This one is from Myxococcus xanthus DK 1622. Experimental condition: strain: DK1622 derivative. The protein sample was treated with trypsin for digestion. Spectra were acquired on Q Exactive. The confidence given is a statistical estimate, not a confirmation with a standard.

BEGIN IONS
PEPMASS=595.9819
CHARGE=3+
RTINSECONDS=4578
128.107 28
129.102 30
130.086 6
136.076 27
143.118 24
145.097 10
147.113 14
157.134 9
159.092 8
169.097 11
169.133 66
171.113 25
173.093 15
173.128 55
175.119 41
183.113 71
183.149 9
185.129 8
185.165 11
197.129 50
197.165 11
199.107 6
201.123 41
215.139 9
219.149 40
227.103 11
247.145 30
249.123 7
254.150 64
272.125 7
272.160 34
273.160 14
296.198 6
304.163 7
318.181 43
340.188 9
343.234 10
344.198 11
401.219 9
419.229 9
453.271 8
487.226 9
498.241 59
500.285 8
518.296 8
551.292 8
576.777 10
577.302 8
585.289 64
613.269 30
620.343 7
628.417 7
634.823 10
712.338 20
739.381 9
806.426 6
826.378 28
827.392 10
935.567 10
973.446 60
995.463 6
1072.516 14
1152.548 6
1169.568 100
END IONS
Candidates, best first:
#1 VTAVFVPVFNVDGHER | near certain
Monoisotopic mass: 1784.9210 Da
Error: +1.6 ppm
Intensity explained: 77%
From protein: Peptidase, M14 family (MXAN_0964, Q1DDP8)
Protein positions: 126-141
Taxon: Myxococcus xanthus
Stretches of unproven order: V1-T2, V4-F5, G13-H14
Fragment annotation: y1 +R at 175.119, y2 +E at 304.163, y4 +GH at 498.241, y5 +D at 613.269, y6 +V at 712.338, y7 +N at 826.378, y8 +F at 973.446, y8^2 at 487.226, y9 +V at 1072.516, y10 +P at 1169.568, y10^2 at 585.289, y11^2 +V at 634.823, b2 +VT at 201.123, b3 +A at 272.160, b5 +VF at 518.296, y10-17 at 1152.548, y10-17^2 at 576.777, b2-18 at 183.113, b3-18 at 254.150, b5-18 at 500.285, a2 at 173.128, int AV-28 at 143.118, int TA-28 at 145.097, int VP-28 at 169.133, int AV at 171.113, int TA at 173.093, int VP at 197.129, int VF-28 at 219.149, int VF at 247.145, int VDG at 272.125, int VPV at 296.198, int AVF at 318.181, int FVP at 344.198, int TAVF at 419.229